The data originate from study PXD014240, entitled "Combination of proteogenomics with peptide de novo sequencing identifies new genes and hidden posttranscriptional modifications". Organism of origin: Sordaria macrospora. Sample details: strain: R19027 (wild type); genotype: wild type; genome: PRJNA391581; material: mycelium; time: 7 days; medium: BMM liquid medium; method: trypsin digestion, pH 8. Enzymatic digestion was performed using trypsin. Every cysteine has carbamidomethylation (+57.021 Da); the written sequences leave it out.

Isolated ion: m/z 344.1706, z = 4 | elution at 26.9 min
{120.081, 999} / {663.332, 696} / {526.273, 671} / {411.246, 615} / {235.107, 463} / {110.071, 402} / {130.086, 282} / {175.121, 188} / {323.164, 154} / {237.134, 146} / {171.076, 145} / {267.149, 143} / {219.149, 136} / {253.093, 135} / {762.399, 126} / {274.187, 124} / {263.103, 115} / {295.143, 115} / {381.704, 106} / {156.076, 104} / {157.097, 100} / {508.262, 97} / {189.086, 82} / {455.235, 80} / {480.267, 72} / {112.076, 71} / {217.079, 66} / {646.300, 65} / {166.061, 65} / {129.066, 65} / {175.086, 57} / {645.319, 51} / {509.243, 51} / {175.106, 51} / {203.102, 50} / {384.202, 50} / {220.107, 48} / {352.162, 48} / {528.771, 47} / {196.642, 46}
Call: TTDFFVHN[Deamidated]HVR (prob. 0.99)
Modified residues: deamidation on N8 | Molecular formula: C62H88N18O18 | Theoretical neutral mass: 1372.6524 Da | Matched intensity: 78% | Bonds covered: 9 of 10 | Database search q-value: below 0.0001 | Source protein: Serine/threonine-protein phosphatase (SMACR_02648, A0A8S9A841) | Residues: 282-292 | Species: Sordaria macrospora | Precursor neutral mass: 1372.653 Da | Residues the ladder does not order: none
Fragment assignments:
- 175.121: y1
- 274.187: y2
- 411.246: y3
- 526.273: y4
- 663.332: y5
- 762.399: y6
- 381.704: y6(2+)
- 455.235: y7(2+)
- 528.771: y8(2+)
- 203.102: b2
- 508.262: y4-H2O
- 509.243: y4-NH3
- 646.300: y5-NH3
- 175.106: a2
- 235.107: internal-DF-CO
- 237.134: internal-VH
- 253.093: internal-HN[Deamidated]
- 263.103: internal-DF
- 267.149: internal-FF-CO
- 295.143: internal-FF
- 352.162: internal-VHN[Deamidated]
- 384.202: internal-FVH
- 110.071: H immonium
- 120.081: F immonium